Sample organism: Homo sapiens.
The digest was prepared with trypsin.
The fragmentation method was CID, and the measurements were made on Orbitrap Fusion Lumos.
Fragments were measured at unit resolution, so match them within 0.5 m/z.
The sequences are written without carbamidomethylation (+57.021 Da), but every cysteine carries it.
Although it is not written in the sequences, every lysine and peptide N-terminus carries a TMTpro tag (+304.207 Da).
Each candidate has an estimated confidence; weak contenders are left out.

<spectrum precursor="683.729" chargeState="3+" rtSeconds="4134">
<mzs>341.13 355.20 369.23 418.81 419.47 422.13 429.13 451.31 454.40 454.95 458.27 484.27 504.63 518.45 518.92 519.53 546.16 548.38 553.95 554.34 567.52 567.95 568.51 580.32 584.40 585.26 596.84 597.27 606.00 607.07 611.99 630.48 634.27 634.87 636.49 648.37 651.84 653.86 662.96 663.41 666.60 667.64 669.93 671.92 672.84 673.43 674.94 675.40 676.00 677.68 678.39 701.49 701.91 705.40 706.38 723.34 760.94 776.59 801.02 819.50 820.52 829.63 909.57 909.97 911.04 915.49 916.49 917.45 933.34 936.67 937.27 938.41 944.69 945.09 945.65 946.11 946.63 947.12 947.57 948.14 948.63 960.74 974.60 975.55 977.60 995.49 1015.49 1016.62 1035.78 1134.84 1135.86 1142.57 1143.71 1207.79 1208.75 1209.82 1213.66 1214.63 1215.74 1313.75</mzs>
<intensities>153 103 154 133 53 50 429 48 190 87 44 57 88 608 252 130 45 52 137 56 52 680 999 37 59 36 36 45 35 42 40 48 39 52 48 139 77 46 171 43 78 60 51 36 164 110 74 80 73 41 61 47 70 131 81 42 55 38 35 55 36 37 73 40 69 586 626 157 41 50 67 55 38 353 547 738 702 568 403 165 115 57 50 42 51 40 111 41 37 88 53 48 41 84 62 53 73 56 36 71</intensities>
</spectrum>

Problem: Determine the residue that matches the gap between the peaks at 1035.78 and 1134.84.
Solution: Measured gap 99.06 versus residue mass 99.07: a match to valine (V).

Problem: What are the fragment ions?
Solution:
* 422.13 = y3
* 648.37 = y5
* 705.40 = y6
* 915.49 = y8
* 458.27 = y8^2
* 1142.57 = y10
* 1213.66 = y11
* 369.23 = b1^2
* 418.81 = b2^2
* 454.40 = b3^2
* 1035.78 = b4
* 518.45 = b4^2
* 1134.84 = b5
* 567.95 = b5^2
* 672.84 = b7^2
* 1135.86 = b5 13C
* 1143.71 = y10 13C
* 1214.63 = y11 13C

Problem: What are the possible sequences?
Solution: KVAQVPLGPECSR, 99%

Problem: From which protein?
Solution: Glypican-1 (GPC1, P35052), residues 236 to 248.

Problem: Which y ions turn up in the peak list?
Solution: y3, y5, y6, y8, y10 and y11.